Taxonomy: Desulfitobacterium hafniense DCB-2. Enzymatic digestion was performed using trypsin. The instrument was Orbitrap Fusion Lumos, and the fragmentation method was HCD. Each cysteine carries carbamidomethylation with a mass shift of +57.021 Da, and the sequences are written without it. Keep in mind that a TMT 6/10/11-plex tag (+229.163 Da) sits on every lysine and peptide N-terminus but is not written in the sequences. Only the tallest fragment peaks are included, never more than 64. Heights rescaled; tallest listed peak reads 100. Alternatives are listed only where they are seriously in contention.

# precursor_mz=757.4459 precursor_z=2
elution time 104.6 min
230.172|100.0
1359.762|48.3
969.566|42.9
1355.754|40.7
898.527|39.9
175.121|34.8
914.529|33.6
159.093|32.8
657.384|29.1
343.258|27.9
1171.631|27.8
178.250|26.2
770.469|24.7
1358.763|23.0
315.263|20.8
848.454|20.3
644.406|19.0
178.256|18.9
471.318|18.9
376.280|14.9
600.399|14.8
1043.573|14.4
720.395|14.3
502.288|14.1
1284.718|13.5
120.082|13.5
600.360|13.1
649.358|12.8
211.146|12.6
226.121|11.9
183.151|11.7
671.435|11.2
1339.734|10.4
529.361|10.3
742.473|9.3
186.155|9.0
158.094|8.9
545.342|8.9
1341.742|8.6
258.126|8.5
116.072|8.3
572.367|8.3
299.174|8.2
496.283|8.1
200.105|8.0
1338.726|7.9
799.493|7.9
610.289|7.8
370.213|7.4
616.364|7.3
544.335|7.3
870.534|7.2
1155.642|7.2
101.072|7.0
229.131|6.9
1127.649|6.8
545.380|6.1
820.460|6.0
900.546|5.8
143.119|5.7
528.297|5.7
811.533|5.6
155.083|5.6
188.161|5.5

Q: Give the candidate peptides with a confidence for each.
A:
- LQEGIQAWLAR (99%)

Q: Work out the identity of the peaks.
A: 101.072 is imm(Q), 158.094 is y1-NH3, 159.093 is imm(W), 175.121 is y1, 229.131 is y2-NH3, 230.172 is intact tag, 299.174 is internal-GIQ, 315.263 is a1, 343.258 is b1, 370.213 is internal-GIQA, 471.318 is b2, 528.297 is y4-NH3, 572.367 is a3, 600.360 is b3, 616.364 is y5, 657.384 is b4, 742.473 is a5, 770.469 is b5, 870.534 is a6, 898.527 is b6, 914.529 is y8, 969.566 is b7, 1043.573 is y9, 1127.649 is a8, 1155.642 is b8, 1171.631 is y10